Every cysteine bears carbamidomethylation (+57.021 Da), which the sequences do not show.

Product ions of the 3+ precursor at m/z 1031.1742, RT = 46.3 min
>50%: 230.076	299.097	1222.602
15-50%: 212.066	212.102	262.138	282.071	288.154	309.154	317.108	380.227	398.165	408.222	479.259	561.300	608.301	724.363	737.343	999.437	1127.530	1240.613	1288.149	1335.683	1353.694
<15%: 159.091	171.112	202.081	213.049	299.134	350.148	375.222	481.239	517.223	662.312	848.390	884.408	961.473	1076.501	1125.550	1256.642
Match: NDSVTPPNVAEEFDKLLPNSSLYWIDK (90%)
PTMs: none | Molecular formula: C140H211N33O46 | Mass error: -5.8 ppm | Explained intensity: 74% | Backbone bonds with an ion: 10 of 26 | From protein: Peptidase family S33 (Fjoh_1801, A5FIZ2) | Location: 202-228 | Organism: Flavobacterium johnsoniae | Observed mass: 3090.501 Da
Assignments: imm. W = 159.091; internal VA = 171.112; a2 = 202.081; b2-18 = 212.066; internal PN = 212.102; b2-17 = 213.049; b2 = 230.076; y2 = 262.138; internal SVT = 288.154; b3-18 = 299.097; internal PNS = 299.134; internal PPN = 309.154; b3 = 317.108; internal YW = 350.148; y3 = 375.222; b4-18 = 398.165; internal PPNV = 408.222; internal PPNVA = 479.259; b5 = 517.223; y4 = 561.300; internal PPNVAE = 608.301; internal PNSSLY = 662.312; y5 = 724.363; y9 = 1125.550; y10 = 1222.602; y22(2+) = 1288.149; y11 = 1335.683

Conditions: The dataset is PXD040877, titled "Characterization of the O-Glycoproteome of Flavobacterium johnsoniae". Derived from Flavobacterium johnsoniae UW101. Enzyme: trypsin. Measurements were performed with Orbitrap Fusion Lumos as the instrument.